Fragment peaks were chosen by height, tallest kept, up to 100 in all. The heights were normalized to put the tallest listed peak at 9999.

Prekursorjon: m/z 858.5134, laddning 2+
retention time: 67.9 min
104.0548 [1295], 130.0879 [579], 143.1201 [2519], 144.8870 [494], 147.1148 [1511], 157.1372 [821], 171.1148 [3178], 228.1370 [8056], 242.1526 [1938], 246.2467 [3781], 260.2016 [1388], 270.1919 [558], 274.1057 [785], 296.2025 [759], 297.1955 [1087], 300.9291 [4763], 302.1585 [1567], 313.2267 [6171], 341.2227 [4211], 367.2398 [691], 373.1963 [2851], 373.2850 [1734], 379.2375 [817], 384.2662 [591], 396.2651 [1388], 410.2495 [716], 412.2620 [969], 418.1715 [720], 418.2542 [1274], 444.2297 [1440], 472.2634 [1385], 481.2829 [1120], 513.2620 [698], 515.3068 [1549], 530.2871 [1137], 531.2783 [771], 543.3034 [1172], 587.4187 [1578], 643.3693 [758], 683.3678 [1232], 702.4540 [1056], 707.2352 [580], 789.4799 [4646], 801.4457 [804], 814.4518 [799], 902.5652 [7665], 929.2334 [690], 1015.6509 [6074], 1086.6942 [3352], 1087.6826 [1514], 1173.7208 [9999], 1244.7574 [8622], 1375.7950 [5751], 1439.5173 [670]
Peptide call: VAGLMASAIISDTLLLK
Estimated confidence: confident, 99%
PTMs: none; Calculated mass: 1714.9903 Da; Mass error: +12.8 ppm; Cleavages seen: 14 of 16; Taxon: Leuconostoc gasicomitatum; Observed mass: 1715.012 Da
Annotation: 104.0548: M immonium | 130.0879: y_1-NH3 | 143.1201: a_2 | 147.1148: y_1 | 171.1148: b_2 | 228.1370: b_3 | 242.1526: AGL internal | 260.2016: y_2 | 302.1585: GLM internal | 313.2267: a_4 | 341.2227: b_4 | 373.1963: AGLM internal | 373.2850: y_3 | 472.2634: b_5 | 515.3068: a_6 | 543.3034: b_6 | 587.4187: y_5 | 683.3678: b_8-H2O | 702.4540: y_6 | 789.4799: y_7 | 814.4518: b_9 | 902.5652: y_8 | 1015.6509: y_9 | 1086.6942: y_10 | 1173.7208: y_11 | 1244.7574: y_12 | 1375.7950: y_13

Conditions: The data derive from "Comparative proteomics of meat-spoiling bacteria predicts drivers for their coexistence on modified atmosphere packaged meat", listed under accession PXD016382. The proteins had been digested by trypsin. Fragment spectra were generated by HCD and measured on Q Exactive HF-X.